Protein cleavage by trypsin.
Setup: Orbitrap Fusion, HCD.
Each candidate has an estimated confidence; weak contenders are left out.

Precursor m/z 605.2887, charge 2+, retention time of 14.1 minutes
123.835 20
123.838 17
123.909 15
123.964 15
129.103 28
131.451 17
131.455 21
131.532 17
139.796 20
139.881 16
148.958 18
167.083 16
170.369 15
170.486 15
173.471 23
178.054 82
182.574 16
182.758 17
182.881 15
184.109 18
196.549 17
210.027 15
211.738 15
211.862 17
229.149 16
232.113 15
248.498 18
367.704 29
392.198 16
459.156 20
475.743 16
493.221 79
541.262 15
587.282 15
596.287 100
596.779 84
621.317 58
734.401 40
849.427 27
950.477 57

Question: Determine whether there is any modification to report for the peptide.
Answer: Yes, list carbamidomethylation on C9.

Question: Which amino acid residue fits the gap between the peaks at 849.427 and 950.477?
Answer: The gap equals 101.050 and corresponds to threonine (T), which has a residue mass of 101.048.

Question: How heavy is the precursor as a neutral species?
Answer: 1208.563 Da, from (m/z − 1.00728) × 2.

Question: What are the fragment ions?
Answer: a2+ (232.113), y6++ (367.704), b4-NH3+ (459.156), y8++ (475.743), y4+ (493.221), y9++ (541.262), precursor-H2O++ (596.287), precursor-NH3++ (596.779), y5+ (621.317), y6+ (734.401), y7+ (849.427), y8+ (950.477)

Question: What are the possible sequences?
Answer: QMTDLKGTC[Carbamidomethyl]R
Posterior probability: 99%

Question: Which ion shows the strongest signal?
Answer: Peak m/z 596.287 -> precursor-H2O++: the whole peptide after loss of water.